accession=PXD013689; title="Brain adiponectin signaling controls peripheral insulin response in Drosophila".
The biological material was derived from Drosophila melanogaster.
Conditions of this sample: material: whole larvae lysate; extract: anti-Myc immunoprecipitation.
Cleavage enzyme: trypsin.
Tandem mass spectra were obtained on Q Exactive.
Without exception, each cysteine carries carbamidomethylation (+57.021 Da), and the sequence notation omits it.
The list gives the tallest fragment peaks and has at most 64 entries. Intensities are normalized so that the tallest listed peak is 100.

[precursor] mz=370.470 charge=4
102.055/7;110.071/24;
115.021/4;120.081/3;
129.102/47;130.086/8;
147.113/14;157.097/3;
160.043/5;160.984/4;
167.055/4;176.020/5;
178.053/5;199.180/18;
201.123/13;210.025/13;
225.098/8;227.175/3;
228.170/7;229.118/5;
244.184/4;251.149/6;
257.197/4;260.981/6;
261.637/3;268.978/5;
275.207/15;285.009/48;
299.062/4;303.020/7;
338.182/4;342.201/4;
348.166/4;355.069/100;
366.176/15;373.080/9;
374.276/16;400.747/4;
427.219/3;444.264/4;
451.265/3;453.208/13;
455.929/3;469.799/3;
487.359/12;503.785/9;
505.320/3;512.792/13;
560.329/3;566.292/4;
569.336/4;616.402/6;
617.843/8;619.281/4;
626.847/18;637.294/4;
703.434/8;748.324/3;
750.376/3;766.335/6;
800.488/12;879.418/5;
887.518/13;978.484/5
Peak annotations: y1 +K at 147.113 | y2 +K at 275.207 | y3 +V at 374.276 | y4 +I at 487.359 | y4 2+ at 244.184 | y5 +E at 616.402 | y6 +S at 703.434 | y7 +P at 800.488 | y7 2+ at 400.747 | y8 +S at 887.518 | y8 2+ at 444.264 | y9 2+ +H at 512.792 | y10 2+ +L at 569.336 | y11 2+ +D at 626.847 | y12 3+ +I at 455.929 | b2 +II at 227.175 | b3 +D at 342.201 | y1-H2O at 129.102 | y1-NH3 at 130.086 | y2-H2O at 257.197 | y9-H2O 2+ at 503.785 | y10-H2O 2+ at 560.329 | y11-H2O 2+ at 617.843 | a2 at 199.180 | int(LHS) at 338.182 | int(DLH) at 366.176 | int(PSEI) at 427.219 | int(DLHS) at 453.208 | imm(E) at 102.055 | imm(H) at 110.071
Candidate sequences:
  IIDLHSPSEIVKK [99%]
Molecular formula: C67H115N17O20 | Calculated monoisotopic mass: 1477.8504 Da | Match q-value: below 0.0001 | Stretches of unproven order: none